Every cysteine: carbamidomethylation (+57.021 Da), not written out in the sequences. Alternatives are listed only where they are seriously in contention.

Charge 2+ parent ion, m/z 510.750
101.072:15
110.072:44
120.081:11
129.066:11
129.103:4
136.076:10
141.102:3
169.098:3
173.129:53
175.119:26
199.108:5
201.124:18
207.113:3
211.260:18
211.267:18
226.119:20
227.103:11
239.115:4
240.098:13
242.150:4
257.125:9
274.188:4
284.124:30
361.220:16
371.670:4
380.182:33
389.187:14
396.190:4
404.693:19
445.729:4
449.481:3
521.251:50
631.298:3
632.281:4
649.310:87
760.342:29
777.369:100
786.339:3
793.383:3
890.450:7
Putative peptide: [Carbamyl]-SIQQCSVR 0.99
Modified residues: carbamylation on the N-terminus
Elemental formula: C39H69N15O15S
Share of listed intensity explained: 59%
Bonds covered: 7 of 7
Organism: Homo sapiens
Precursor neutral mass: 1019.485 Da
Residues whose order the peaks leave open: none
What each peak is: 101.072: imm Q | 175.119: y1 | 226.119: b2-H2O | 242.150: int. IQ | 257.125: int. QQ | 274.188: y2 | 361.220: y3 | 380.182: y6-H2O++ | 389.187: y6++ | 445.729: y7++ | 521.251: y4 | 631.298: y5-H2O | 632.281: y5-NH3 | 649.310: y5 | 760.342: y6-NH3 | 777.369: y6 | 890.450: y7

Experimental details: The sample material stems from Homo sapiens. Sample conditions: strain: U2OS; material: cells; method: Q Exactive HF; fraction: F3. Cleavage enzyme: trypsin. Fragmentation was done with HCD.